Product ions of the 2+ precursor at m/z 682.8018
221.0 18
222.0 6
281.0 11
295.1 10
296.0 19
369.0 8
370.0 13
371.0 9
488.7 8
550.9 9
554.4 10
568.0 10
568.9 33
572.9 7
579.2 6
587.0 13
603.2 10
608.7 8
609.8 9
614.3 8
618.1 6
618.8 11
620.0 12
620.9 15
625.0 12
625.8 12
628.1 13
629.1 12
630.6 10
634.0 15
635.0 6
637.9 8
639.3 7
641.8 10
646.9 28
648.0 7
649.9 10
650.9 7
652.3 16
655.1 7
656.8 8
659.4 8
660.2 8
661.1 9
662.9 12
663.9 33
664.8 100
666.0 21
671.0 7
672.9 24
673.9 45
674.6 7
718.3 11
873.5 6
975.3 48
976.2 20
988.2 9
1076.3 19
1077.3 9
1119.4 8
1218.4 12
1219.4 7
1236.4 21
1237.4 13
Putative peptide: KC[+57.0215]TPC[+57.0215]PEDMVK, 0.99
PTMs: carbamidomethylation on C2 and carbamidomethylation on C5; Precursor mass error: -3.2 ppm; Bonds covered: 7 of 10; Neutral mass: 1363.589 Da
Peak identities: 603.2 [y5-H2O], 609.8 [b10++ or y10-H2O++], 618.8 [y10++], 673.9 [precursor-H2O++], 718.3 [y6], 975.3 [y8], 976.2 [y8 13C], 988.2 [b8], 1076.3 [y9], 1077.3 [y9 13C], 1119.4 [b9], 1218.4 [b10], 1236.4 [y10], 1237.4 [y10 13C]

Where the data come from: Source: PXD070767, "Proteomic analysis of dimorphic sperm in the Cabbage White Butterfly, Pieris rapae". The sample originates from Pieris rapae rapae. Recorded for this sample: health: wild-caught adult male. Proteins were proteolysed with trypsin. The instrument in this experiment was Orbitrap Fusion Lumos; ions were fragmented by CID. MS2 resolution: low (0.5 m/z tolerance).